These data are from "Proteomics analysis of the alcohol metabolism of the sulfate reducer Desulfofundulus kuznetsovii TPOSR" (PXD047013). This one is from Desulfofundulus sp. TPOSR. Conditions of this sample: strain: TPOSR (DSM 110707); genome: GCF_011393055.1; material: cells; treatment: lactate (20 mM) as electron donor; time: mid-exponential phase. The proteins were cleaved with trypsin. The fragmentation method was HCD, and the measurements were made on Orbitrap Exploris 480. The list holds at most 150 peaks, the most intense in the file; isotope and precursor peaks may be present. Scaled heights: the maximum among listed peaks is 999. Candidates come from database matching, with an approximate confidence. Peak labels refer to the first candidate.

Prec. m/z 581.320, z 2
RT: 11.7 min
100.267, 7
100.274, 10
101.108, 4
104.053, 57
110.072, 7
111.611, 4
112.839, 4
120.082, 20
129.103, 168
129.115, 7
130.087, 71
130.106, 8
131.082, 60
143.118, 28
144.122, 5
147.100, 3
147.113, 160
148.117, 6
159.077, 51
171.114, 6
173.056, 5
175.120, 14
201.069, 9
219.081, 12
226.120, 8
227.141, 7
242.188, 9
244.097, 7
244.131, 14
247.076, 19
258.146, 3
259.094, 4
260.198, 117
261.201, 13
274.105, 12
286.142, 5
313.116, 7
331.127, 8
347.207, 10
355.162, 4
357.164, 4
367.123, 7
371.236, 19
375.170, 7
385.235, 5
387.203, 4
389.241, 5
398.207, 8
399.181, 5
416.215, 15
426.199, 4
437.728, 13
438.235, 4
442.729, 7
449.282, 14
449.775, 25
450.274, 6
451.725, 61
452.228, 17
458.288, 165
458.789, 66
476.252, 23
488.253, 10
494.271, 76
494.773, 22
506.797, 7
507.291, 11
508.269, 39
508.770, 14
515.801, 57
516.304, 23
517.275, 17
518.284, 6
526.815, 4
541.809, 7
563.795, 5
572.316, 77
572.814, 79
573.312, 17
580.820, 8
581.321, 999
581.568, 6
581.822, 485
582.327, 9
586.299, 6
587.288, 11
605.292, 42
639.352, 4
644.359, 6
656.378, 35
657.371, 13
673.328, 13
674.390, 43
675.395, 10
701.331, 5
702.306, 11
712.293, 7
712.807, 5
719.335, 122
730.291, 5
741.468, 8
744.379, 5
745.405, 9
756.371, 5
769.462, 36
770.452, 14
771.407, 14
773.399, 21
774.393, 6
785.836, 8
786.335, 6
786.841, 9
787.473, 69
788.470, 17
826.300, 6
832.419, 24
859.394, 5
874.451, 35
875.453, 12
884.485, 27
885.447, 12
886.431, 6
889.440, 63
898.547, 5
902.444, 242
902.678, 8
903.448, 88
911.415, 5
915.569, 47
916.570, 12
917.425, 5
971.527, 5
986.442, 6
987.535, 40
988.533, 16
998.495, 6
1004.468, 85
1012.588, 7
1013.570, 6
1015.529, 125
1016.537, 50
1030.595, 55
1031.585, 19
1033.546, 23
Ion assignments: 147.113 -> y1 | 260.198 -> y2 | 389.241 -> y3 | 674.390 -> y5 | 787.473 -> y6 | 915.569 -> y7 | 458.288 -> y7^2 | 1030.595 -> y8 | 515.801 -> y8^2 | 247.076 -> b2 | 375.170 -> b3 | 488.253 -> b4 | 644.359 -> b5 | 773.399 -> b6 | 387.203 -> b6^2 | 902.444 -> b7 | 451.725 -> b7^2 | 1015.529 -> b8 | 508.269 -> b8^2 | 129.103 -> y1-H2O | 130.087 -> y1-NH3 | 242.188 -> y2-H2O | 656.378 -> y5-H2O | 769.462 -> y6-H2O | 770.452 -> y6-NH3 | 385.235 -> y6-H2O^2 | 898.547 -> y7-NH3 | 449.282 -> y7-H2O^2 | 449.775 -> y7-NH3^2 | 1012.588 -> y8-H2O | 1013.570 -> y8-NH3 | 506.797 -> y8-H2O^2 | 507.291 -> y8-NH3^2 | 357.164 -> b3-H2O | 756.371 -> b6-NH3 | 998.495 -> b8-NH3 | 219.081 -> a2 | 745.405 -> a6 | 874.451 -> a7 | 987.535 -> a8 | 572.316 -> precursor-H2O^2 | 572.814 -> precursor-NH3^2 | 581.321 -> precursor^2 | 244.131 -> int. DK | 259.094 -> int. EE | 101.108 -> Imm-K | 104.053 -> Imm-M | 129.115 -> Imm-R | 130.106 -> y1-H2O iso1 | 148.117 -> y1 iso1 | 261.201 -> y2 iso1 | 450.274 -> y7-NH3^2 iso1 | 452.228 -> b7^2 iso1 | 458.789 -> y7^2 iso1 | 508.770 -> b8^2 iso1 | 516.304 -> y8^2 iso1 | 573.312 -> precursor-NH3^2 iso1 | 581.822 -> precursor^2 iso1 | 582.327 -> precursor^2 iso2 | 675.395 -> y5 iso1 | 788.470 -> y6 iso1 | 875.453 -> a7 iso1 | 903.448 -> b7 iso1 | 916.570 -> y7 iso1 | 988.533 -> a8 iso1 | 1016.537 -> b8 iso1
Candidates:
1. MDKIREEIK (99%)
Share of listed intensity explained: 77%
Bonds covered: 8 of 8
Source protein: Oxaloacetate decarboxylase, alpha subunit (SAMN02745219_01775, A0A1M6GL86)
Residues: 406-414